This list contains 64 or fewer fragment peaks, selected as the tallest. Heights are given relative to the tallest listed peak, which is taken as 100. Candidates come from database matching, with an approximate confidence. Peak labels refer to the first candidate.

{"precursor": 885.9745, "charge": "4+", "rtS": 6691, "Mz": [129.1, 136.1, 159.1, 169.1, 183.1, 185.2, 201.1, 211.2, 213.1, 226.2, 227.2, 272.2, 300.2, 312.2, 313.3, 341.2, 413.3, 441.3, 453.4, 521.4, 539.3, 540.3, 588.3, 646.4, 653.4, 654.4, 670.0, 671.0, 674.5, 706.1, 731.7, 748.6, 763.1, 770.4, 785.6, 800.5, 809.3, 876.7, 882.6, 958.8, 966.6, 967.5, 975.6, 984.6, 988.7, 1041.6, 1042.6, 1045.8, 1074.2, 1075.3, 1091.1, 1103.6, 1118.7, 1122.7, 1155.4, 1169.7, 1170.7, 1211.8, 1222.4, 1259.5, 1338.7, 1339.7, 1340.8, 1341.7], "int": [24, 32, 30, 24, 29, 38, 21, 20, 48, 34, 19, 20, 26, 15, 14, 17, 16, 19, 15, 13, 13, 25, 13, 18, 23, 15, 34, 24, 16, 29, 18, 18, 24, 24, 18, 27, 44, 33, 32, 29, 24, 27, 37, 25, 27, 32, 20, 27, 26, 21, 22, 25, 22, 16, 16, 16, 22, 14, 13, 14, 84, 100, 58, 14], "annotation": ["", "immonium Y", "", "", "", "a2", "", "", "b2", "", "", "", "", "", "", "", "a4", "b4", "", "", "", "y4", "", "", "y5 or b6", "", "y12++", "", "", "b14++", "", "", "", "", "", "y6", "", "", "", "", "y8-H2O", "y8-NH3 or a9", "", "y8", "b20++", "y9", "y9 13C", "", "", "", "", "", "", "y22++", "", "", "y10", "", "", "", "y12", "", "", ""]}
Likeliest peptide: VLLDPDGREEATGGLLGGPQLLPAEGALFLTTYR isolated at M+1 (40%)

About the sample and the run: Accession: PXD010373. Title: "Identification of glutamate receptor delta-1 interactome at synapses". Source organism: Mus musculus. Recorded for this sample: strain: Swiss; material: brain synaptic membrane fraction; time: postnatal day 15; extract: immunoprecipitation, on-bead tryptic digest. Protein cleavage by trypsin. Spectra were acquired by HCD fragmentation; the instrument was Orbitrap Fusion Lumos. Fragment tolerance: 0.5 m/z.